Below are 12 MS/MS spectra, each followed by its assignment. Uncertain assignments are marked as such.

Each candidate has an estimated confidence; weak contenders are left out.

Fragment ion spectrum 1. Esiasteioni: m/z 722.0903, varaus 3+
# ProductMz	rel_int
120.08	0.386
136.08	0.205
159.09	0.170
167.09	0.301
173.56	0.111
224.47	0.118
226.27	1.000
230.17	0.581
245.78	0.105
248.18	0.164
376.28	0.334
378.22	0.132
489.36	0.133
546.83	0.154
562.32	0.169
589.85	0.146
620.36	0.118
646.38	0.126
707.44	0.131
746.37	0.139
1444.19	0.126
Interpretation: no peptide assigned

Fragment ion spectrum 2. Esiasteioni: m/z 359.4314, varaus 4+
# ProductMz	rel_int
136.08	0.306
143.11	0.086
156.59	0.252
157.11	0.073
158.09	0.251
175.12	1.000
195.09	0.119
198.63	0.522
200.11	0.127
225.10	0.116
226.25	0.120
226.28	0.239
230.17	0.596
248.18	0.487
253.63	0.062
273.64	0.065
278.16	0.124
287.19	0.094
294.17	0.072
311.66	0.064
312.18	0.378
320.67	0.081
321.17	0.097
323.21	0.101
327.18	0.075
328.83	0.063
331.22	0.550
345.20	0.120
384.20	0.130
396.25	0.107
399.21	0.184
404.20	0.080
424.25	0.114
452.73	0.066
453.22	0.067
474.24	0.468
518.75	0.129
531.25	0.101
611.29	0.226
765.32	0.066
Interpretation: [+229.1629]-TC[+57.0215]GGGVQFSHR - long shot, 30%
Fragment ions: 156.59 is y2^2 | 157.11 is y1-H2O | 158.09 is y1-NH3 | 175.12 is y1 | 200.11 is y3^2 | 230.17 is tag ion | 294.17 is y2-H2O | 312.18 is y2 | 331.22 is b1 | 399.21 is y3

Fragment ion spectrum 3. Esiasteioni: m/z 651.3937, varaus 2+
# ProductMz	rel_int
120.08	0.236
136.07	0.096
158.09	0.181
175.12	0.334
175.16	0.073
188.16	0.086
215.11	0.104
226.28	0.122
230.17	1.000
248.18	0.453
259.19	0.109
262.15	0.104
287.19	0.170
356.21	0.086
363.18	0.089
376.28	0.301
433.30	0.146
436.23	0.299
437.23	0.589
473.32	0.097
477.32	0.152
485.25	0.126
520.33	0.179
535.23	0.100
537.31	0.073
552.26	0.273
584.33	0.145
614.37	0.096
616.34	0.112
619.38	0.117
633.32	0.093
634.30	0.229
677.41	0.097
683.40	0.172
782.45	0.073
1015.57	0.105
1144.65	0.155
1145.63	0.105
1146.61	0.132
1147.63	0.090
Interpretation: unassigned

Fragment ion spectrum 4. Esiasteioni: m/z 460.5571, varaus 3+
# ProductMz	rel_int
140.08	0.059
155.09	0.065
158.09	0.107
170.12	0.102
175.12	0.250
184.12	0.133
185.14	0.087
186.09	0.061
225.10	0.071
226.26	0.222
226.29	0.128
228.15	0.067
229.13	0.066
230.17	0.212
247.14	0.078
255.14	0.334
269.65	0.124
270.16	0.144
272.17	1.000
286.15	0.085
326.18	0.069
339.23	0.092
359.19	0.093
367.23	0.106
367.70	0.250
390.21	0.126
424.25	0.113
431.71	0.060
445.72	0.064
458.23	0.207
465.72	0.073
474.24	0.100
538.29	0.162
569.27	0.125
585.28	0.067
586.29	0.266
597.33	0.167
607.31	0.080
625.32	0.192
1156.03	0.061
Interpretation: no reliable match

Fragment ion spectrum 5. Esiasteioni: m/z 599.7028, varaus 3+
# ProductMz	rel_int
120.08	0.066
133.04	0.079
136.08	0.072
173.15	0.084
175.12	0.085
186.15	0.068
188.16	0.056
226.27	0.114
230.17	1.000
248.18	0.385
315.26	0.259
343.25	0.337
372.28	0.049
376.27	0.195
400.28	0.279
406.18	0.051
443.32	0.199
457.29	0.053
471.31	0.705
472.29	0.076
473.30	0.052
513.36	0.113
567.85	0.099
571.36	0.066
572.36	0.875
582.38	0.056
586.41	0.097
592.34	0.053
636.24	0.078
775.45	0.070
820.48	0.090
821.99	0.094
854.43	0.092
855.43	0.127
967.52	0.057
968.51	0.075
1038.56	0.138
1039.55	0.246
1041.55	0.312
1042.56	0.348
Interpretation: no confident match

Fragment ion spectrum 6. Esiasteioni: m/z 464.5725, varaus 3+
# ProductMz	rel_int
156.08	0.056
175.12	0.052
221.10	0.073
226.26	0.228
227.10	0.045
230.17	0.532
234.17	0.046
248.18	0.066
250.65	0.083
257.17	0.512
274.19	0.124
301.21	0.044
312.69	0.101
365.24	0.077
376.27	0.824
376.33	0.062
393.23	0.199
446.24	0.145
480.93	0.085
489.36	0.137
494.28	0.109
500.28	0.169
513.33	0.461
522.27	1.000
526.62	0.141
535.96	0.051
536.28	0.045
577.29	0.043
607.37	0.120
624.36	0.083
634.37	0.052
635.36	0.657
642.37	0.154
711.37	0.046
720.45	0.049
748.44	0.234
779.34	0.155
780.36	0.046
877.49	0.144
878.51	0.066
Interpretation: [+229.1629]-DTMSDLPEVR - likely, 80%
Fragment ions: 175.12 is y1 | 230.17 is tag ion | 250.65 is y4^2 | 274.19 is y2 | 446.24 is b2 | 500.28 is y4 | 577.29 is b3 | 711.37 is y6-NH3 | 779.34 is b5

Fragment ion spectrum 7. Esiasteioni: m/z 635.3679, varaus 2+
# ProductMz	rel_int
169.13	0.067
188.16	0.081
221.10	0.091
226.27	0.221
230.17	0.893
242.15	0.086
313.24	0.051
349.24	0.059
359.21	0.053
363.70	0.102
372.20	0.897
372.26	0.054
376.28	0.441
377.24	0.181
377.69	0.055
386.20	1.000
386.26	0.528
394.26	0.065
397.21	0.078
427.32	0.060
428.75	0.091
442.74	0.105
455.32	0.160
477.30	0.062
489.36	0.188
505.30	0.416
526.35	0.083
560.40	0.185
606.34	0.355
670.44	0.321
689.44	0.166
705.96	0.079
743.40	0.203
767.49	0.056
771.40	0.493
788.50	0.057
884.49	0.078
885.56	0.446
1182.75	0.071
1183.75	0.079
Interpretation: no peptide assigned

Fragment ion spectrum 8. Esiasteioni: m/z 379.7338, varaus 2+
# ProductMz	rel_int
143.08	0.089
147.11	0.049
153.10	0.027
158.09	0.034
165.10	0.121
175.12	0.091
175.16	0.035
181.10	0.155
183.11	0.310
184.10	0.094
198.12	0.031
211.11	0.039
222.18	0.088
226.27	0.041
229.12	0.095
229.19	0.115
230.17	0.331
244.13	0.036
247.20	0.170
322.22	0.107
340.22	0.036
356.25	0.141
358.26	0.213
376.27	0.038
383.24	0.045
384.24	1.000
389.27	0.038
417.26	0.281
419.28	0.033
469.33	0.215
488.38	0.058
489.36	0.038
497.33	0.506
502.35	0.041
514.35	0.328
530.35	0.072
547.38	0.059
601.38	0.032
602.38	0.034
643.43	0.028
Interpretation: unknown

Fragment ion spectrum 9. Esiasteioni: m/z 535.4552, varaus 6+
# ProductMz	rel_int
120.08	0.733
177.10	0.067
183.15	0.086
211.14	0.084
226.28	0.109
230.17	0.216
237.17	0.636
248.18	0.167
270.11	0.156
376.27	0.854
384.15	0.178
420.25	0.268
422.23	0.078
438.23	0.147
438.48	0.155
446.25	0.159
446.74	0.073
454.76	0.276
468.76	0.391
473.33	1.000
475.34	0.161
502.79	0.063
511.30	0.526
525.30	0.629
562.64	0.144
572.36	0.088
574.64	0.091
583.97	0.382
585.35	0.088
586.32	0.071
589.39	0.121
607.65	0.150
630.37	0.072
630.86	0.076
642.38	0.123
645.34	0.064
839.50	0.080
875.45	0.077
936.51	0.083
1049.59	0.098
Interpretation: none found

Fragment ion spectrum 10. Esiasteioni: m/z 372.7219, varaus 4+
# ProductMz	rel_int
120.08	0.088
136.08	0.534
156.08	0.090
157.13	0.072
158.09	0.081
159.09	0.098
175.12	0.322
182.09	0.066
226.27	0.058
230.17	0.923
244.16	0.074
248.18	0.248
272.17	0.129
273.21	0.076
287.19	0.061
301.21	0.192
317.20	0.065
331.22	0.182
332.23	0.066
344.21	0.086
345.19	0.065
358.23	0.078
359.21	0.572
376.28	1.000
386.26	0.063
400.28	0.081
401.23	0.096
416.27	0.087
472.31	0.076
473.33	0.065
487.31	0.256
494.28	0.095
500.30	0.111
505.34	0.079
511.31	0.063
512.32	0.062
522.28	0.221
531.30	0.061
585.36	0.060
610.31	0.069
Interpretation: unidentified

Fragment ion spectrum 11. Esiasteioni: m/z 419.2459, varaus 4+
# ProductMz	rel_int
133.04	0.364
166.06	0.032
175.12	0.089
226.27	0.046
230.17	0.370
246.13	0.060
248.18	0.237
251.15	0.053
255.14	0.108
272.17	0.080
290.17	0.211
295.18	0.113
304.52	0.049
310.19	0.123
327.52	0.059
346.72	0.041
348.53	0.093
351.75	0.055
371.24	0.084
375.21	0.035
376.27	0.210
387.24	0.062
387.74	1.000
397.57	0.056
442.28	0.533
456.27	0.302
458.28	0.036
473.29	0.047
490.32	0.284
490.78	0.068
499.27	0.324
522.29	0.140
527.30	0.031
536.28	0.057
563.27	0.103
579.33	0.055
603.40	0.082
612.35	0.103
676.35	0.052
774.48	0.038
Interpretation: none found

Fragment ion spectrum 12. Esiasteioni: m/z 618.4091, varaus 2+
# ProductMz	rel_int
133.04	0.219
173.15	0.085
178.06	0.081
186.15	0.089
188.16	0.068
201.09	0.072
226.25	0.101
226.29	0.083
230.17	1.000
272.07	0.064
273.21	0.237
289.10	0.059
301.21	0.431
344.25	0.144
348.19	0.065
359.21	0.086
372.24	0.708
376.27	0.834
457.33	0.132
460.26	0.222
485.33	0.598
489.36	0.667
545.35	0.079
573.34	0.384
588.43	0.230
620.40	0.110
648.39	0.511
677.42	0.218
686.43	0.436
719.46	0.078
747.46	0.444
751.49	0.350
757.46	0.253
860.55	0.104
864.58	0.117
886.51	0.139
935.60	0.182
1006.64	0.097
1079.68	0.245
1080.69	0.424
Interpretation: [+229.1629]-ALSFVLK[+229.1629] - long shot, 30%
Fragment ions: 230.17 is tag ion | 273.21 is a1 | 301.21 is b1 | 348.19 is internal LSF | 376.27 is y1 | 489.36 is y2 | 588.43 is y3 | 620.40 is a4 | 648.39 is b4 | 719.46 is a5 | 747.46 is b5 | 860.55 is b6 | 935.60 is y6

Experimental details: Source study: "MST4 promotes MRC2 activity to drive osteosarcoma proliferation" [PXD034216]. The sample was prepared from Homo sapiens. Conditions of this sample: strain: SaOS-2; material: osteosarcoma cells; tmt mix: MST4 overexpression and empty vector control, three replicates each. Protease for the digest: trypsin. Fragmentation: HCD; instrument: Orbitrap Fusion.